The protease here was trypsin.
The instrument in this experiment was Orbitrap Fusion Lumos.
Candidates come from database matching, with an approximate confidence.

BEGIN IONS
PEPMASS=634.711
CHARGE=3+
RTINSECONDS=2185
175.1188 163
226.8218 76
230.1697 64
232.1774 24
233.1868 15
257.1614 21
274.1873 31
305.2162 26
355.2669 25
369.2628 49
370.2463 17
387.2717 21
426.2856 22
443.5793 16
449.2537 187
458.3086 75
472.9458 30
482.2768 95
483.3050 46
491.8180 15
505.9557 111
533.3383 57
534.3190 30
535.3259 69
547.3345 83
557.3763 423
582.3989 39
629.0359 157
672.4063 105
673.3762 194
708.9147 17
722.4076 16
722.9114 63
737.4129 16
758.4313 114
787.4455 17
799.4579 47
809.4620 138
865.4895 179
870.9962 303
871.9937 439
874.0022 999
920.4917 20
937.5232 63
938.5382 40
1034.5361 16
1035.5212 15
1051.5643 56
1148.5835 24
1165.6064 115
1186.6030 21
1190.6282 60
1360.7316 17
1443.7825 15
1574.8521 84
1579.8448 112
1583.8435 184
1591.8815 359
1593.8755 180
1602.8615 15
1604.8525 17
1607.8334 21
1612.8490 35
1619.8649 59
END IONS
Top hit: (tmtpro)-K(tmtpro)NNQHDVAIVR 99%
PTMs: a TMTpro tag on the N-terminus and a TMTpro tag on K1 | Molecular formula: C70[13C]14H142N22[15N]4O23 | Explained intensity: 33% | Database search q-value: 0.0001 | Measured neutral mass: 1901.111 Da
Peak labels: y1 (175.12) | y2-NH3 (257.16) | y2 (274.19) | whole tag (305.22) | b1++ (369.26) | y3-NH3 (370.25) | y3 (387.27) | b2++ (426.29) | y4 (458.31) | b3++ (483.31) | b4++ (547.33) | y5 (557.38) | parent-NH3+++ (629.04) | y6 (672.41) | b6++ (673.38) | b7++ (722.91) | b8++ (758.43) | y7 (809.46) | y8-NH3 (920.49) | y8 (937.52) | y9-NH3 (1034.54) | y9 (1051.56) | y10-NH3 (1148.58) | y10 (1165.61)